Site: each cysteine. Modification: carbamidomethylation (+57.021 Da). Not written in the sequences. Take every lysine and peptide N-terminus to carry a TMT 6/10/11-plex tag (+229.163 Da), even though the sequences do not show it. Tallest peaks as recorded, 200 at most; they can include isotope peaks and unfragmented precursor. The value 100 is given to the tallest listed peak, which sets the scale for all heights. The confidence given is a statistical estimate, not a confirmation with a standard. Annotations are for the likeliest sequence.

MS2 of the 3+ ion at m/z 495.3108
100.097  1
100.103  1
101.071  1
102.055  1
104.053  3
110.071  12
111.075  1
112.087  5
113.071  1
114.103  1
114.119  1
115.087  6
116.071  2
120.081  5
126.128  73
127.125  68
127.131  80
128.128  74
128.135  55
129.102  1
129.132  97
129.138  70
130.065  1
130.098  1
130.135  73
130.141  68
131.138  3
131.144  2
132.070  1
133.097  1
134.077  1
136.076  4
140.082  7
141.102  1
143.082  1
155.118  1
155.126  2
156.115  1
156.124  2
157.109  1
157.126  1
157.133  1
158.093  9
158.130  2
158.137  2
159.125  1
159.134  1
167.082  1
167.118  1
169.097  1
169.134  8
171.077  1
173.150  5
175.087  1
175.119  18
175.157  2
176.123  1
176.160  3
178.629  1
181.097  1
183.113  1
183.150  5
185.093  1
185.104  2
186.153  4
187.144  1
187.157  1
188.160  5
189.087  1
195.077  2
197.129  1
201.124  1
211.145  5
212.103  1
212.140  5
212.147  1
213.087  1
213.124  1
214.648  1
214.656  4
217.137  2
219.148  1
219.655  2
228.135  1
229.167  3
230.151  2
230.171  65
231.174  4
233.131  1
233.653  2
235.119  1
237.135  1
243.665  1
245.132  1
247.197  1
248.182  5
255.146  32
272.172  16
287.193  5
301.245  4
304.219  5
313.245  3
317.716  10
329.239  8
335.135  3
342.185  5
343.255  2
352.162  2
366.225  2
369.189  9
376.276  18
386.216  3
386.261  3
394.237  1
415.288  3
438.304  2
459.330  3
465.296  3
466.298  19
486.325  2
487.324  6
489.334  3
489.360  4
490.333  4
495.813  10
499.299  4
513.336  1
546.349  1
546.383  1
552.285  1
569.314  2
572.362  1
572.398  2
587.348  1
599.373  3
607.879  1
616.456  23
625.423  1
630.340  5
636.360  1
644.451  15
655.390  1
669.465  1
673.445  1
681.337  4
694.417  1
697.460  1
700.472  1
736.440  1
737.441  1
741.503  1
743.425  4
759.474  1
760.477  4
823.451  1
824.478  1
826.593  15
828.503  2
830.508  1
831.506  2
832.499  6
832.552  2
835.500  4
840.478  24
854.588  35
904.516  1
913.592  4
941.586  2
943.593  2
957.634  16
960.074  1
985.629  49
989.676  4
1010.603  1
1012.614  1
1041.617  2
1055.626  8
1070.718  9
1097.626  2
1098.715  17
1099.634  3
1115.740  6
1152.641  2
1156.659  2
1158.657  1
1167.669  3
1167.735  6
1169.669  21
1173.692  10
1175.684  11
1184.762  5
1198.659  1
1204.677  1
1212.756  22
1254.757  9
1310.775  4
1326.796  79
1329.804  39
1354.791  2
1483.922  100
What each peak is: [(104.053, "M immonium"), (112.087, "R-NH3 immonium"), (126.128, "reporter ion"), (127.125, "reporter ion"), (127.131, "reporter ion"), (128.128, "reporter ion"), (128.135, "reporter ion"), (129.132, "reporter ion"), (129.138, "reporter ion"), (130.135, "reporter ion"), (130.141, "reporter ion"), (131.138, "reporter ion"), (131.144, "reporter ion"), (157.109, "y1-H2O"), (158.093, "y1-NH3"), (175.119, "y1"), (176.123, "y1 iso1"), (230.171, "whole tag"), (231.174, "whole tag iso1"), (255.146, "y2-NH3"), (272.172, "y2"), (287.193, "b1"), (342.185, "internal-PLM"), (369.189, "y3-NH3"), (386.216, "y3"), (499.299, "y4"), (569.314, "internal-PLMLN"), (599.373, "y8²⁺"), (616.456, "a2"), (630.340, "y5"), (644.451, "b2"), (741.503, "b3"), (743.425, "y6"), (823.451, "y7-NH3"), (826.593, "a4"), (840.478, "y7"), (854.588, "b4"), (957.634, "a5"), (985.629, "b5"), (1070.718, "a6"), (1098.715, "b6"), (1184.762, "a7"), (1212.756, "b7"), (1483.922, "precursor")]
Likeliest peptide: GKPLMLNPR [secure]
Mods: only the fixed ones
Monoisotopic mass: 1482.9110 Da
Intensity explained: 69%
Backbone bonds with an ion: 8 of 8
Protein match: NAD-dependent malic enzyme, mitochondrial (ME2, P23368)
Neutral mass: 1482.911 Da
Stretches of unproven order: none

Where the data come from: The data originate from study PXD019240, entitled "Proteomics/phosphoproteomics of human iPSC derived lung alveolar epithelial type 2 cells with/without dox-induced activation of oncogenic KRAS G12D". The sample was sourced from Homo sapiens. Protein cleavage by trypsin. Note that the instrument was Q Exactive HF-X. Note that fragments of known charge are reported as if singly charged.